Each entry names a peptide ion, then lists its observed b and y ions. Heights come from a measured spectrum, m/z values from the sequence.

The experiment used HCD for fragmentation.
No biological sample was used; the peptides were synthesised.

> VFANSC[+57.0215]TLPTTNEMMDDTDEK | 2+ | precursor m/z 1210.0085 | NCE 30
147.113 [248] <y1>
247.144 [2094] <b2>
276.155 [1069] <y2>
318.181 [429] <b3>
432.224 [430] <b4>
492.230 [1196] <y4>
519.256 [859] <b5>
607.257 [1257] <y5>
722.284 [2157] <y6>
853.324 [1841] <y7>
984.365 [2032] <y8>
1113.407 [1112] <y9>
1227.450 [1061] <y10>
1328.498 [1289] <y11>
1429.546 [477] <y12>
1526.599 [10000] <y13>
1639.683 [839] <y14>

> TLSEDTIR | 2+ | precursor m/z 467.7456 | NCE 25
175.119 [129] <y1>
215.139 [2554] <b2>
288.203 [51] <y2>
302.171 [190] <b3>
317.164 [7] <y5^2>
360.680 [138] <y6^2>
389.251 [264] <y3>
417.222 [254] <y7^2>
431.214 [17] <b4>
504.278 [578] <y4>
546.241 [28] <b5>
633.320 [679] <y5>
647.288 [8] <b6>
720.352 [10000] <y6>
833.436 [194] <y7>

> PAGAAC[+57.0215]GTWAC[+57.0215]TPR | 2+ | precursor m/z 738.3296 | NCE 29
169.097 [6250] <b2>
175.119 [4031] <y1>
226.119 [8745] <b3>
272.172 [2556] <y2>
297.156 [6392] <b4>
368.193 [4565] <b5>
373.219 [1389] <y3>
528.224 [2352] <b6>
533.250 [1825] <y4>
604.287 [4189] <y5>
790.366 [4937] <y6>
891.414 [3394] <y7>
948.436 [10000] <y8>
1108.466 [8188] <y9>
1179.503 [6982] <y10>
1250.541 [1963] <y11>
1307.562 [4141] <y12>
1378.599 [2389] <y13>

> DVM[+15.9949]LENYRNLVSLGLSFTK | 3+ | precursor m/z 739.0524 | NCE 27
147.113 [395] <y1>
215.103 [2368] <b2>
248.160 [790] <y2>
362.138 [4749] <b3>
395.229 [684] <y3>
475.222 [882] <b4>
482.261 [1107] <y4>
519.240 [331] <b8^2>
576.261 [2349] <b9^2>
595.345 [826] <y5>
604.265 [465] <b5>
632.803 [3457] <b10^2>
652.366 [5024] <y6>
667.893 [811] <y12^2>
682.337 [425] <b11^2>
725.853 [419] <b12^2>
749.425 [1307] <y13^2>
765.451 [1826] <y7>
806.446 [3135] <y14^2>
852.483 [10000] <y8>
870.968 [6177] <y15^2>
927.510 [8413] <y16^2>
951.551 [3330] <y9>
1001.027 [6890] <y17^2>
1037.472 [256] <b8>
1151.515 [1267] <b9>
1178.678 [300] <y11>
1264.599 [1016] <b10>
1363.667 [238] <b11>

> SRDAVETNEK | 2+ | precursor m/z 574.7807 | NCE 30
147.113 [9028] <y1>
244.140 [1472] <b2>
276.155 [3035] <y2>
359.167 [1353] <b3>
390.198 [1462] <y3>
430.204 [786] <b4>
491.246 [4343] <y4>
501.728 [1609] <b9^2>
529.273 [5176] <b5>
620.289 [1750] <y5>
658.315 [10000] <b6>
719.357 [541] <y6>
759.363 [4482] <b7>
790.394 [1780] <y7>
873.406 [8535] <b8>
905.421 [2600] <y8>
1002.449 [9873] <b9>

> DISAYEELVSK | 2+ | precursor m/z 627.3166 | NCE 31
147.113 [635] <y1>
229.118 [7744] <b2>
234.145 [3455] <y2>
316.150 [2030] <b3>
333.213 [2426] <y3>
387.187 [483] <b4>
434.227 [1357] <y7^2>
446.297 [1819] <y4>
469.745 [49] <y8^2>
513.261 [140] <y9^2>
550.251 [150] <b5>
575.340 [2147] <y5>
679.293 [188] <b6>
704.383 [3391] <y6>
808.336 [144] <b7>
867.446 [5684] <y7>
921.420 [65] <b8>
938.483 [2600] <y8>
1025.515 [10000] <y9>

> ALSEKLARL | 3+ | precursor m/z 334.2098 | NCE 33
132.102 [133] <y1>
185.128 [685] <b2>
288.203 [649] <y2>
300.713 [1169] <y5^2>
359.240 [7378] <y3>
365.235 [187] <y6^2>
408.751 [1890] <y7^2>
435.264 [49] <b8^2>
465.293 [194] <y8^2>
472.324 [10000] <y4>
529.298 [61] <b5>
600.419 [5981] <y5>
729.462 [1175] <y6>
816.494 [1197] <y7>

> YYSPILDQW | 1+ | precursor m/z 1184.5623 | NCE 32
327.134 [5645] <b2>
333.156 [4365] <y2>
414.166 [6191] <b3>
448.183 [1888] <y3>
511.219 [2883] <b4>
561.267 [2788] <y4>
624.303 [5132] <b5>
674.351 [1500] <y5>
737.387 [1931] <b6>
771.404 [10000] <y6>
852.414 [1375] <b7>

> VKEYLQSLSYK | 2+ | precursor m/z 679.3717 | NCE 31
147.113 [2949] <y1>
228.171 [5347] <b2>
310.176 [2191] <y2>
357.213 [4402] <b3>
397.208 [3528] <y3>
501.269 [269] <y8^2>
510.292 [1248] <y4>
520.277 [676] <b4>
597.324 [4011] <y5>
629.838 [7163] <y10^2>
633.361 [456] <b5>
725.383 [3220] <y6>
761.419 [470] <b6>
838.467 [3486] <y7>
1001.530 [5518] <y8>
1048.567 [369] <b9>
1130.573 [10000] <y9>
1258.668 [328] <y10>

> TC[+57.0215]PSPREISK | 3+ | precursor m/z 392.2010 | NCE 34
147.113 [2764] <y1>
234.145 [2479] <y2>
262.086 [2434] <b2>
347.229 [451] <y3>
365.216 [1854] <y6^2>
408.732 [1719] <y7^2>
457.259 [5859] <y8^2>
476.271 [140] <y4>
537.274 [469] <y9^2>
632.373 [444] <y5>
729.425 [10000] <y6>
816.457 [7593] <y7>
913.510 [396] <y8>

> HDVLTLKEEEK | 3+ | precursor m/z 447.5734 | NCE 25
147.113 [5088] <y1>
233.126 [253] <b4^2>
253.093 [4373] <b2>
276.155 [6582] <y2>
283.650 [697] <b5^2>
331.671 [3323] <y5^2>
352.162 [4326] <b3>
388.213 [2510] <y6^2>
404.240 [339] <b7^2>
405.198 [1054] <y3>
438.737 [1633] <y7^2>
465.246 [6123] <b4>
468.761 [2993] <b8^2>
495.279 [1248] <y8^2>
533.282 [10000] <b9^2>
534.241 [8052] <y4>
544.814 [2301] <y9^2>
566.293 [6958] <b5>
597.804 [5332] <b10^2>
602.327 [7915] <y10^2>
662.336 [7412] <y5>
679.377 [5596] <b6>
775.420 [2993] <y6>
807.472 [400] <b7>
876.467 [1761] <y7>
989.551 [516] <y8>

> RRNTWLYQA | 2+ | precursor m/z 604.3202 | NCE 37
218.114 [4377] <y2>
264.654 [1965] <b4^2>
313.210 [1340] <b2>
357.693 [4404] <b5^2>
381.177 [1476] <y3>
414.235 [8564] <b6^2>
427.252 [897] <b3>
494.261 [641] <y4>
495.767 [10000] <b7^2>
528.300 [740] <b4>
559.796 [8174] <b8^2>
680.340 [750] <y5>
714.379 [1938] <b5>
827.464 [2566] <b6>
990.527 [1899] <b7>
1051.532 [540] <y8>

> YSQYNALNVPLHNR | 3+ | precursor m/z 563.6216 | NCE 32
175.119 [296] <y1>
213.614 [141] <y3^2>
251.103 [781] <b2>
270.156 [60] <y4^2>
289.162 [573] <y2>
318.682 [1986] <y5^2>
368.217 [254] <y6^2>
379.161 [410] <b3>
425.238 [291] <y7^2>
426.221 [1052] <y3>
481.780 [586] <y8^2>
517.299 [495] <y9^2>
539.305 [641] <y4>
542.225 [149] <b4>
574.320 [688] <y10^2>
636.358 [10000] <y5>
655.852 [1111] <y11^2>
719.881 [237] <y12^2>
727.305 [468] <b6>
735.426 [1147] <y6>
763.397 [559] <y13^2>
840.389 [146] <b7>
849.469 [2241] <y7>
954.432 [156] <b8>
962.553 [823] <y8>
1033.590 [486] <y9>
1053.500 [46] <b9>
1147.633 [346] <y10>
1310.696 [117] <y11>